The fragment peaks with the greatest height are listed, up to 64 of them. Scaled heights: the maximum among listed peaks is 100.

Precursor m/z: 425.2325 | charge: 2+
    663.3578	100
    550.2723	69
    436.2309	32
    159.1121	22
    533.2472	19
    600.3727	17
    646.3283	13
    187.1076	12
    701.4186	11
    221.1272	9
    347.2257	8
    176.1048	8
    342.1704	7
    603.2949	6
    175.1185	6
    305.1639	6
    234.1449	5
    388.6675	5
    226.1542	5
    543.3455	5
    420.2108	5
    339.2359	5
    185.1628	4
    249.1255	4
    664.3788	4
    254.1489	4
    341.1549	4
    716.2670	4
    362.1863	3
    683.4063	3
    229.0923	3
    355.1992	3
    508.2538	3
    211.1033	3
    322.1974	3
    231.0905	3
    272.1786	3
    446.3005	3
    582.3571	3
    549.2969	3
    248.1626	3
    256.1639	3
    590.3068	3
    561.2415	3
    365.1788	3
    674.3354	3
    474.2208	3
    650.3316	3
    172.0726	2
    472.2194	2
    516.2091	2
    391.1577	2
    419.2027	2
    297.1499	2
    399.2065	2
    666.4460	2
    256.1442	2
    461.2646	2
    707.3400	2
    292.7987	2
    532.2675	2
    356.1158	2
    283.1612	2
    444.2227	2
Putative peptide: SVLNGGFR - confident, 98%
PTMs: none | Elemental formula: C37H60N12O11 | Monoisotopic mass: 848.4505 Da | Precursor error: -0.0 ppm | Explained intensity: 59% | Protein match: Thiosulfate sulfurtransferase (Tst, P24329) | Location: 125-132 | Species: Rattus norvegicus | Neutral mass: 848.450 Da | Specificity: one end was not made by the enzyme
Fragment annotation: 159.11 (a(2)); 172.07 (NG internal); 175.12 (y(1)); 187.11 (b(2)); 229.09 (NGG internal); 305.16 (y(2)-17); 362.19 (y(3)-17); 419.20 (y(4)-17); 436.23 (y(4)); 533.25 (y(5)-17); 550.27 (y(5)); 646.33 (y(6)-17); 663.36 (y(6))

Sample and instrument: Derived from Rattus norvegicus. Sample details: strain: Sprague-Dawley; material: liver tissue. Proteins were cut into peptides with trypsin. What were the spectra measured on? impact II.